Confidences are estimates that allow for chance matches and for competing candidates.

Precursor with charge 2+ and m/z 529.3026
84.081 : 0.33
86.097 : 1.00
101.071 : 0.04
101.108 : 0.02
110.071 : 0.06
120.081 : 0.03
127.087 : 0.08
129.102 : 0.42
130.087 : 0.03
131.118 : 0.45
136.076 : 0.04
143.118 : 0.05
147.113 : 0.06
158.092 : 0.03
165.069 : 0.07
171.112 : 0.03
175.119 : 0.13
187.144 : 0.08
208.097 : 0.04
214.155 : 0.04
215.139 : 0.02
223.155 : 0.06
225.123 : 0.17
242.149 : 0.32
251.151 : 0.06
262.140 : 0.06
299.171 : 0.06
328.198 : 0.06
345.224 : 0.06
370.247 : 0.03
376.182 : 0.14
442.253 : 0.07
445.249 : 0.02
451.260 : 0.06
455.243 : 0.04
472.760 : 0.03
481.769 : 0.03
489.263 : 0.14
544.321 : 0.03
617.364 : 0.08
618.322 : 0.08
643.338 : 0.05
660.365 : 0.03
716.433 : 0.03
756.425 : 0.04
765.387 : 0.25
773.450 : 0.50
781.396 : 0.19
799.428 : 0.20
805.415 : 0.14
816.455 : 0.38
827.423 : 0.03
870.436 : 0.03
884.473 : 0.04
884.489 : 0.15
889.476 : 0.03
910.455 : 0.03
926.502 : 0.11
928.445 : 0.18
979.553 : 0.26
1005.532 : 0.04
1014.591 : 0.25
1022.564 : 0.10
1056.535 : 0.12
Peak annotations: 84.081 [K-NH3 immonium]; 86.097 [L/I immonium]; 101.071 [Q immonium]; 101.108 [K immonium]; 129.102 [y1-H2O]; 130.087 [y1-NH3]; 147.113 [y1]; 214.155 [a2]; 225.123 [b2-NH3]; 242.149 [b2]; 262.140 [y2]; 299.171 [b3]; 328.198 [internal GVK(+43.01)]; 376.182 [y3]; 472.760 [y8++]; 489.263 [y4]; 643.338 [y5-NH3]; 660.365 [y5]; 799.428 [y7-NH3]; 816.455 [y7]; 926.502 [y8-H2O]
Putative peptide: LQGVK(+43.01)INDK (90%)
Elemental formula: C45H80N14O15; Monoisotopic mass: 1056.5928 Da; Mass error: -2.0 ppm; Matched intensity: 47%; Bonds covered: 8 of 8; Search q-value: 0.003; Protein match: DNA-directed RNA polymerase subunit beta' (rpoC, Q9HWC9); Organism: Pseudomonas aeruginosa; Measured neutral mass: 1056.591 Da

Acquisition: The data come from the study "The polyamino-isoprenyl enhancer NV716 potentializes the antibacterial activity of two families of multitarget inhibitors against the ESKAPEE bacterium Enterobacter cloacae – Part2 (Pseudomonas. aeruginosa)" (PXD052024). Source species: Pseudomonas aeruginosa BWHPSA046. Sample conditions: strain: PAO1; material: total cell lysate; extract: streptavidin enrichment of desthiobiotin-clicked proteins. The digesting enzyme was trypsin. Instrument = Q Exactive Plus. Fragment m/z values are singly charged equivalents where a charge could be assigned, and as recorded otherwise.